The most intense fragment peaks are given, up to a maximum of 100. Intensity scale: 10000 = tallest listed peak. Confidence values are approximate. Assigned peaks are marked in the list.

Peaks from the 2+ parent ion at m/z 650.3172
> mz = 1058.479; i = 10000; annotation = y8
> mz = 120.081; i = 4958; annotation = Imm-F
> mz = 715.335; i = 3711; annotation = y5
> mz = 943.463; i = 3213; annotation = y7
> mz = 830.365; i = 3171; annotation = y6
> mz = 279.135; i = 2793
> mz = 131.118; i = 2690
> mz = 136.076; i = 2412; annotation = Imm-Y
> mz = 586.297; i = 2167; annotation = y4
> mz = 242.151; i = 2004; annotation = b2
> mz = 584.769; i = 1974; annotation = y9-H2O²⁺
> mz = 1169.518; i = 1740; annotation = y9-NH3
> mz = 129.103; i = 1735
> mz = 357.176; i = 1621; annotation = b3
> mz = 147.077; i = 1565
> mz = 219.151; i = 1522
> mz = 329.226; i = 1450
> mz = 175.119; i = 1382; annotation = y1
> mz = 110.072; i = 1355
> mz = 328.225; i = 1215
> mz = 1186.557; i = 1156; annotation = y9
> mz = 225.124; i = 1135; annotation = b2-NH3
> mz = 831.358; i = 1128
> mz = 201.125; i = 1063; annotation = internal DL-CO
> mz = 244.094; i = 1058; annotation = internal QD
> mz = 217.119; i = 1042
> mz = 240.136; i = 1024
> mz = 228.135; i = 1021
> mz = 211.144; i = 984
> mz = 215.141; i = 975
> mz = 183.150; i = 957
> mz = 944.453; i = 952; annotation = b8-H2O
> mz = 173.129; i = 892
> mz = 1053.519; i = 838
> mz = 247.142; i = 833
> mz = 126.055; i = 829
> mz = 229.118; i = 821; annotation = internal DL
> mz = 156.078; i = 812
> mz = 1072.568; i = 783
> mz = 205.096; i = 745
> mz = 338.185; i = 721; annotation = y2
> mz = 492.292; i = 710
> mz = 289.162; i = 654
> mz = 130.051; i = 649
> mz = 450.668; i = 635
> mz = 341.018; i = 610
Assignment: IQDLDETFYR
P(correct): 99%
Other possibilities: none close
Monoisotopic mass: 1298.6143 Da | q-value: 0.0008

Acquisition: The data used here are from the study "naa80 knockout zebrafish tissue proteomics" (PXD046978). Sample source (organism): Danio rerio. Conditions of this sample: material: gut; genotype: wild type. Protein cleavage by trypsin. Instrument and fragmentation method: Orbitrap Exploris 480, HCD.